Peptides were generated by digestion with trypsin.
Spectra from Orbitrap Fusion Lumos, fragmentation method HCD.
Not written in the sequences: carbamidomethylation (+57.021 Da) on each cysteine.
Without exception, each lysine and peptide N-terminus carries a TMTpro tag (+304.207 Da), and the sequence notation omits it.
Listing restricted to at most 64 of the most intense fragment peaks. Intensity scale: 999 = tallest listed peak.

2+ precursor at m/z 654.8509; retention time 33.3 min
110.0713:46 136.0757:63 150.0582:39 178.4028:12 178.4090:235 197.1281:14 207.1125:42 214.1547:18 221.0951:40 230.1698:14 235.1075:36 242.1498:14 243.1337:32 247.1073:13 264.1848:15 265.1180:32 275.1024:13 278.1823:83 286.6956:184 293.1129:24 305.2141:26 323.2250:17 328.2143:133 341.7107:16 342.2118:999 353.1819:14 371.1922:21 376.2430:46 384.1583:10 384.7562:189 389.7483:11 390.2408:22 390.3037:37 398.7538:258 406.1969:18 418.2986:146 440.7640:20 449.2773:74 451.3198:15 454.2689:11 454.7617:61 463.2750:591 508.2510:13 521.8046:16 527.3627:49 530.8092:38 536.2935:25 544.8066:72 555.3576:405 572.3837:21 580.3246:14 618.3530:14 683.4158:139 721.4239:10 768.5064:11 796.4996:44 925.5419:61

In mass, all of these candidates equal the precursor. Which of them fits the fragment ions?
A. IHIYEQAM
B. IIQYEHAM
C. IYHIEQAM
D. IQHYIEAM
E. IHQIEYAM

IHQIEYAM, candidate E.

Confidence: very strong, 99%
Matched peaks: y1 150.0582; y2 221.0951; y3 384.1583; b1 418.2986; b2 555.3576; b3 683.4158; b4 796.4996; b4(2+) 398.7538; b5 925.5419; b5(2+) 463.2750; b6(2+) 544.8066; b7(2+) 580.3246; b4-H2O(2+) 389.7483; b4-NH3(2+) 390.2408; b5-H2O(2+) 454.2689; b5-NH3(2+) 454.7617; b6-NH3(2+) 536.2935; a1 390.3037; a2 527.3627; a4 768.5064; int YA-CO 207.1125; int QI-CO 214.1547; int YA 235.1075; int QI 242.1498; int IE 243.1337; int EY-CO 265.1180; int EY-H2O 275.1024; int EY 293.1129; int QIE-H2O 353.1819; int QIE 371.1922; int IEY 406.1969; int HQIE 508.2510; Imm-H 110.0713; Imm-Y 136.0757; tag ion 305.2141